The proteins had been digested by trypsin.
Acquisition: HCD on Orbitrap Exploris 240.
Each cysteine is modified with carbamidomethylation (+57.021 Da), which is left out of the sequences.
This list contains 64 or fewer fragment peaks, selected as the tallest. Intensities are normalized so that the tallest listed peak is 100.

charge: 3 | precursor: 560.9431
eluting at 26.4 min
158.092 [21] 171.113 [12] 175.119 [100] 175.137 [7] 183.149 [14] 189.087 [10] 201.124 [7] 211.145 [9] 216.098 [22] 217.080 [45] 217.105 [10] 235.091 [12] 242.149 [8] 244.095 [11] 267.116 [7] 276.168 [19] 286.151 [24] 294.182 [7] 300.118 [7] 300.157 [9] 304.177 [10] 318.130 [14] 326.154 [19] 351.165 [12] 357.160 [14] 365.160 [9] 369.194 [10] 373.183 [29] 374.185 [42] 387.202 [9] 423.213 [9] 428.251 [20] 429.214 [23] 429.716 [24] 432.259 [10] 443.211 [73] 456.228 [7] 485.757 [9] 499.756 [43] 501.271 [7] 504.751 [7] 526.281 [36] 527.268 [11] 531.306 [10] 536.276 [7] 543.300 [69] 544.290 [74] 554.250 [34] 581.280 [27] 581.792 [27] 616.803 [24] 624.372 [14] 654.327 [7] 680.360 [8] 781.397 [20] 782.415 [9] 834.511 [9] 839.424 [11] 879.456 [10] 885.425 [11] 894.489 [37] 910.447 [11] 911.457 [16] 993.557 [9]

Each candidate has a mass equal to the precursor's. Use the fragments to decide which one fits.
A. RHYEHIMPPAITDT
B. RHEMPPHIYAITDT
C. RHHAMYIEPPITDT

Choice B (RHEMPPHIYAITDT). Count the b and y ions that match: 4 for A, 10 for B and 3 for C.

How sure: 99%
Labelled peaks:
ion	m/z
y2-H2O	217.080
y2	235.091
y3-H2O	318.130
b5++	326.154
b3	423.213
b7++	443.211
b8++	499.756
b4	554.250
b9++	581.280
b10++	616.803
b13++	781.397
b7	885.425